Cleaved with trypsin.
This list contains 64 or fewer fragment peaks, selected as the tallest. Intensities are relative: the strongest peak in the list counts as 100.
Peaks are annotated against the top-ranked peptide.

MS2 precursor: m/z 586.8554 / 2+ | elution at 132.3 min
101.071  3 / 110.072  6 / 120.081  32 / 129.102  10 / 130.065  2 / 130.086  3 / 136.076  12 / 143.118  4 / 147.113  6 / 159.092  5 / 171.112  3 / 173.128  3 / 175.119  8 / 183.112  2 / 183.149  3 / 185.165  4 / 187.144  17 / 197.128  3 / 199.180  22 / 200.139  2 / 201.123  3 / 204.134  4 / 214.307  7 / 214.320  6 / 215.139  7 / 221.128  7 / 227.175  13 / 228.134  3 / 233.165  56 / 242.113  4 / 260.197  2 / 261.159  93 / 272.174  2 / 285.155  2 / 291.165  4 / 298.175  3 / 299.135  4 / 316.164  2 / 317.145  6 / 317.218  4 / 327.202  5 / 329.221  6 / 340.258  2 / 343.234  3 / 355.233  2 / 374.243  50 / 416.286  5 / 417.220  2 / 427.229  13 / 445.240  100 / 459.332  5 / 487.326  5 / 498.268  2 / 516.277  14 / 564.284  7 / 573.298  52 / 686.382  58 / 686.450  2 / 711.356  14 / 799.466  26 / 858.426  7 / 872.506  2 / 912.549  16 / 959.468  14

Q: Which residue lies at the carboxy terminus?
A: That is lysine (K).

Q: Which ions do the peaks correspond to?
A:
imm F	120.08
y1-H2O	129.10
y1-NH3	130.09
int(IG-CO)	143.12
y1	147.11
int(IG)	171.11
int(LI-CO)	199.18
y2	204.13
int(LI)	227.18
a2	233.17
int(PGS)	242.11
b2	261.16
y3	291.17
int(PGSG)	299.14
int(LII)	340.26
int(IIGA)	355.23
b3	374.24
y5-H2O	427.23
y5	445.24
a4	459.33
b4	487.33
y6-H2O	498.27
y6	516.28
y7	573.30
y8	686.38
y9	799.47
y10	912.55

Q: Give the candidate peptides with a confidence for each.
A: LFLIIGAPGSGK (98%)

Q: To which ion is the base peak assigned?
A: Peak at m/z 445.240, assigned y5: the last 5 residues (PGSGK), charge 1+.

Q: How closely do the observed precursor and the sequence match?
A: m/z calculated: 586.8555. Resulting error: -0.2 ppm.

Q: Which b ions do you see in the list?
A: b2, b3 and b4.

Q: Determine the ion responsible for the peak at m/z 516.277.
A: You are looking at y6 at m/z 516.277, which corresponds to the last 6 residues (APGSGK), charge 1+.